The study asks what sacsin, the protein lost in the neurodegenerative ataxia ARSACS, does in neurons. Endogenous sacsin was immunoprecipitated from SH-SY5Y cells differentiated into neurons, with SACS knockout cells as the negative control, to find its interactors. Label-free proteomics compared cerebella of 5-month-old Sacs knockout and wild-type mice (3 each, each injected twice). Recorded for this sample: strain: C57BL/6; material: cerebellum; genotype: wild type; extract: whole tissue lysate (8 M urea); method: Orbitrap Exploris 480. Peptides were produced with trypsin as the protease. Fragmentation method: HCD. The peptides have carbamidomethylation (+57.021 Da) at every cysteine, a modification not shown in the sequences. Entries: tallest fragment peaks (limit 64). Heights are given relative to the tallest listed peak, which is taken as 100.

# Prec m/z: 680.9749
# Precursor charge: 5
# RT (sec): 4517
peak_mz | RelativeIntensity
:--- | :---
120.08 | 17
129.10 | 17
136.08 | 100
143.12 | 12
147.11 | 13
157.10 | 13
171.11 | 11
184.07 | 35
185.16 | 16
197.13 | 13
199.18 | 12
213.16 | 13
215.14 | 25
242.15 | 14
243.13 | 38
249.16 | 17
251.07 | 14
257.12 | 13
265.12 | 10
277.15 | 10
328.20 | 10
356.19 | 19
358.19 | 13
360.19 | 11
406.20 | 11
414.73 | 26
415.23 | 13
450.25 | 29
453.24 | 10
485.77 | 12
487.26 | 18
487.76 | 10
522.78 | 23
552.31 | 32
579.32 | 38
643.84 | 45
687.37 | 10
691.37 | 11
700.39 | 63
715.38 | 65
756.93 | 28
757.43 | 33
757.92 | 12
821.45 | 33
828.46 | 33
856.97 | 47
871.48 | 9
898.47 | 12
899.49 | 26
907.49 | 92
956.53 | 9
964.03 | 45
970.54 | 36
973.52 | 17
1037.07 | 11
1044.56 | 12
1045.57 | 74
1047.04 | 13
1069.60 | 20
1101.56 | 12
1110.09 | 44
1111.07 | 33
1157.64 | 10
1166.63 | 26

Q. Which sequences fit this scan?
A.
#1 VGAGAPVYLAAVLEYLTAEILELAGNAARDNKK (99%)

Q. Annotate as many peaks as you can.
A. a2 = 129.10, Imm-Y = 136.08, int. AV-CO = 143.12, y1 = 147.11, b2 = 157.10, int. AV = 171.11, int. VL-CO = 185.16, int. PV = 197.13, int. VL = 213.16, int. LT = 215.14, int. AAV = 242.15, int. LE = 243.13, int. YL-CO = 249.16, int. NAA = 257.12, int. YL = 277.15, int. PVY = 360.19, int. LEY = 406.20, b6 = 453.24, y9^2 = 487.26, y10^2 = 522.78, b7 = 552.31, y11^2 = 579.32, y12^2 = 643.84, y13^2 = 700.39, b8 = 715.38, y14^2 = 756.93, y14^2 iso1 = 757.43, y15^2 = 821.45, b9 = 828.46, y16^2 = 856.97, b10 = 899.49, y17^2 = 907.49, y18^2 = 964.03, b11 = 970.54, y9 = 973.52, y10 = 1044.56, y19^2 = 1045.57, b12 = 1069.60, y20-NH3^2 = 1101.56, y20^2 = 1110.09, y11 = 1157.64, y21^2 = 1166.63